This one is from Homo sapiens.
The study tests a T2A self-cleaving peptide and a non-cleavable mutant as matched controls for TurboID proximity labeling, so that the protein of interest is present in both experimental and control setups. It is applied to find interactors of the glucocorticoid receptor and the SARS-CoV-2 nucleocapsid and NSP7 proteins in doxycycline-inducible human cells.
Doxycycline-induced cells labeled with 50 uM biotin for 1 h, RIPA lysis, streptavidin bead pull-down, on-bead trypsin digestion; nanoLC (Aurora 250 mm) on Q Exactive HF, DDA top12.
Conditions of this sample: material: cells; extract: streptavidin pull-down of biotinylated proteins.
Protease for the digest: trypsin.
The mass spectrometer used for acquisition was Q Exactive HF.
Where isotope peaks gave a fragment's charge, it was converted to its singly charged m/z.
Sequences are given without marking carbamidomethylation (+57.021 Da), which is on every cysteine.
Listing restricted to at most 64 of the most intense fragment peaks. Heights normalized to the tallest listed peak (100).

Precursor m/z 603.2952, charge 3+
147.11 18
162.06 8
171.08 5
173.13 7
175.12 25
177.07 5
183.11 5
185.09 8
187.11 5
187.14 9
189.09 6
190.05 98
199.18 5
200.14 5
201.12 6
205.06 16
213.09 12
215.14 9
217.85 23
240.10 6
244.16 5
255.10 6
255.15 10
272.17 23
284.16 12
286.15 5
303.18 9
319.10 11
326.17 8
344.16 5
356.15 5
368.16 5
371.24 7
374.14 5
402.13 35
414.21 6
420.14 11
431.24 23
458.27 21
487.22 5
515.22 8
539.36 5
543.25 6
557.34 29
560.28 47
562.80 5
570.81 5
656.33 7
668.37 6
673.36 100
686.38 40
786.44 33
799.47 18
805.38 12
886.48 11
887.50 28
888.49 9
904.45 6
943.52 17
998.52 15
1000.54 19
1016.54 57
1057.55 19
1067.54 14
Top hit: DFNSRMGGGSIEVSVPR
Assignment confidence: very strong, 99%
PTMs: none
Theoretical neutral mass: 1806.8683 Da
Mass error: -2.5 ppm
Bonds covered: 11 of 16
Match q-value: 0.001
Source protein: Far upstream element-binding protein 3 (FUBP3, Q96I24)
Location: 246-262
Organism: Homo sapiens
Specificity: one end was not made by the enzyme
Peak identities:
  175.12 y1+
  255.15 y2-NH3+
  272.17 y2+
  284.16 internal SVP
  371.24 y3+
  458.27 y4+
  557.34 y5+
  668.37 y6-H2O+
  686.38 y6+
  799.47 y7+
  886.48 y8+
  943.52 y9+
  1000.54 y10+
  1057.55 y11+